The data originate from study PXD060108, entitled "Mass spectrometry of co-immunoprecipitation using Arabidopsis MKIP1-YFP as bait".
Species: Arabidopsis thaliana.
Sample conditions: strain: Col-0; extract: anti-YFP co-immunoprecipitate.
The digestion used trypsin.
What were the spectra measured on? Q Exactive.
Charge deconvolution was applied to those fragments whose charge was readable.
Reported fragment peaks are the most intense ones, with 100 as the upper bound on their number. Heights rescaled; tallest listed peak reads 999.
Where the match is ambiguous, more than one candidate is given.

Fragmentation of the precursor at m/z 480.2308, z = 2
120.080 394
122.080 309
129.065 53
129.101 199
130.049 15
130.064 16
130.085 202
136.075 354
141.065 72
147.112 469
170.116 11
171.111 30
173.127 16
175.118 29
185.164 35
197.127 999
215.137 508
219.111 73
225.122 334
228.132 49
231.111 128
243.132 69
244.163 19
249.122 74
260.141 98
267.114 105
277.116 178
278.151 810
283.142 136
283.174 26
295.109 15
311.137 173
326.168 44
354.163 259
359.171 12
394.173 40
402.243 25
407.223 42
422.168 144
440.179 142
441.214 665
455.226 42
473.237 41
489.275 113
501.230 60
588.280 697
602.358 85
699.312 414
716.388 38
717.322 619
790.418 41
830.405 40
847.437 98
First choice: ELEFYMK 0.99
Modified residues: none
Theoretical neutral mass: 958.4470 Da
Matched intensity: 74%
Measured neutral mass: 958.447 Da
Residues the ladder does not order: none
Peaks accounted for:
imm. F	120.080
y1-H2O	129.101
y1-NH3	130.085
imm. Y	136.075
y1	147.112
a2	215.137
b2-H2O	225.122
b2	243.132
internal EF-CO	249.122
y2-H2O	260.141
internal YM-CO	267.114
internal EF	277.116
y2	278.151
internal FY-CO	283.142
internal YM	295.109
internal FY	311.137
b3-H2O	354.163
internal EFY-H2O	422.168
internal EFY	440.179
y3	441.214
b4-H2O	501.230
y4	588.280
y5-H2O	699.312
y5	717.322
y6	830.405